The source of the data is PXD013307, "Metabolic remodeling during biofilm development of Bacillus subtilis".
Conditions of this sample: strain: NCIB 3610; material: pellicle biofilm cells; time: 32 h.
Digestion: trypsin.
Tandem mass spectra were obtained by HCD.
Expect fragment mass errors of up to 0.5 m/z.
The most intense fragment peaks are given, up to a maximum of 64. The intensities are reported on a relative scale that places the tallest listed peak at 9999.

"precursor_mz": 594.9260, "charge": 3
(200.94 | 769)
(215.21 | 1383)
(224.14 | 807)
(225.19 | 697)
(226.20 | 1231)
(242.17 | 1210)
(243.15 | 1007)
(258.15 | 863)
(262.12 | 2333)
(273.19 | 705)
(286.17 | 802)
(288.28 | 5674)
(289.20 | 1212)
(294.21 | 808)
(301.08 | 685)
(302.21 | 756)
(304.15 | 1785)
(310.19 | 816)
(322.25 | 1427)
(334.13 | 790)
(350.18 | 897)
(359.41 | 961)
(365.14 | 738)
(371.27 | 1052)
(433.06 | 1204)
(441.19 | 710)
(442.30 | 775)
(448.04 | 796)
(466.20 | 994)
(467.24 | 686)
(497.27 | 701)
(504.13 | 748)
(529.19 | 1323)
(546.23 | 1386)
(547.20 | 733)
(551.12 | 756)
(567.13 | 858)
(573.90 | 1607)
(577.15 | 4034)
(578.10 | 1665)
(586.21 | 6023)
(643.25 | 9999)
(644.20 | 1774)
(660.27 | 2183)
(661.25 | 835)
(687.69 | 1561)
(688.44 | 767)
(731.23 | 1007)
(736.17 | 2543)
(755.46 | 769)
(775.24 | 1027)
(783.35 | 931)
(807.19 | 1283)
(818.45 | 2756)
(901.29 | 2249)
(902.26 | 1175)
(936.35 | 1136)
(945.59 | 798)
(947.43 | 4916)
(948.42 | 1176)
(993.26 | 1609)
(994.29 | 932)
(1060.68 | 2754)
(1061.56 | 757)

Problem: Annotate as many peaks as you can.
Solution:
  304.15 y2 +ER
  433.06 y3 +E
  546.23 y4 +L
  643.25 y5 +P
  322.25 y5++
  200.94 b3++ +ERD
  736.17 b6 +YGD
  807.19 b7 +A
  936.35 b8 +E
  993.26 b9 +G
  497.27 b9++
  529.19 y4-NH3
  818.45 y14-H2O++
  731.23 b13-H2O++
  258.15 a2
  644.20 y5 isotope
  994.29 b9 isotope

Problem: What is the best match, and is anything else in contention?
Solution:
  ERDYGDAEGM[+15.9949]PLEER (confidence 99%)

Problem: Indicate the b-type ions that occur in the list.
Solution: b3, b6, b7, b8 and b9.

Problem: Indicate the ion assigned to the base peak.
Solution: You are looking at y5 at m/z 643.25, which corresponds to the last 5 residues (PLEER), charge 1+.